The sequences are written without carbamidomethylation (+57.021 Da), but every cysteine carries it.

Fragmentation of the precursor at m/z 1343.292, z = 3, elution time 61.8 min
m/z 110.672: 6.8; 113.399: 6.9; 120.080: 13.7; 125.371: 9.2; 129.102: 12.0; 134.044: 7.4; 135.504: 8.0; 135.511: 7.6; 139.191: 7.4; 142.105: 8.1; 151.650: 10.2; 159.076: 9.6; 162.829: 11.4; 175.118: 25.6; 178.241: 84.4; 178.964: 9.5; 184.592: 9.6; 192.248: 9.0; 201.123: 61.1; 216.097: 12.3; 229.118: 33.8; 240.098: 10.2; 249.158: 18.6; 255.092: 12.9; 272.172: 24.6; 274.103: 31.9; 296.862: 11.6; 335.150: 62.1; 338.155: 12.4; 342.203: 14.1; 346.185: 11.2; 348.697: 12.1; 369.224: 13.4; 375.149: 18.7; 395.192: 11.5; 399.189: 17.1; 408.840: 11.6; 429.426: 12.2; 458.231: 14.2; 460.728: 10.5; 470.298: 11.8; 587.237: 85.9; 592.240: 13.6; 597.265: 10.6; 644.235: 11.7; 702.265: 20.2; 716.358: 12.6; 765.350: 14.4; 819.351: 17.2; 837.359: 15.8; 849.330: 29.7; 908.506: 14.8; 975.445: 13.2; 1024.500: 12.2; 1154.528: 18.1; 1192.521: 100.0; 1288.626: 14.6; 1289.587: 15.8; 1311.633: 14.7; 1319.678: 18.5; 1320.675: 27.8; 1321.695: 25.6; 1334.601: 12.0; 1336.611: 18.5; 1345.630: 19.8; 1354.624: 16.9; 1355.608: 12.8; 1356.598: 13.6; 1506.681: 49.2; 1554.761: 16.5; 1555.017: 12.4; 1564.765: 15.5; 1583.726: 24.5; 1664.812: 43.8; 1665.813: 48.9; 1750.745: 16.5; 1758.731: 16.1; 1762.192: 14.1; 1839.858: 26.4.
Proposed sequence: DITGDTSFLEM(ox)LDILNEQLIEDGKEPFVFDHDCR
Estimated probability: 90%
Modified residues: oxidation on M11 | Share of listed intensity explained: 40% | Bonds covered: 10 of 33 | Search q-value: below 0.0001 | Neutral mass: 4026.854 Da
Matched peaks: immonium F at 120.080, y1 at 175.118, a2 at 201.123, b2 at 229.118, int(TGD) at 274.103, y2 at 335.150, int(LDI) at 342.203, int(TGDT) at 375.149, y4 at 587.237, y5 at 702.265, b8-H2O at 819.351, b8 at 837.359, y6 at 849.330, y9 at 1192.521, y22-NH3^2+ at 1336.611, b24-NH3^2+ at 1345.630, y12 at 1506.681, y14 at 1750.745

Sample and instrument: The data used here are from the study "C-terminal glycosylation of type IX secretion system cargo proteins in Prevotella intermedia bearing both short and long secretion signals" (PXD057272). The sample was sourced from Prevotella intermedia ATCC 25611 = DSM 20706. Sample details: strain: ATCC 25611; medium: brain-heart infusion and tryptic soy broth with hemin, vitamin K and cysteine; time: 24 h growth. Protease for the digest: trypsin. Spectra from Orbitrap Fusion Lumos.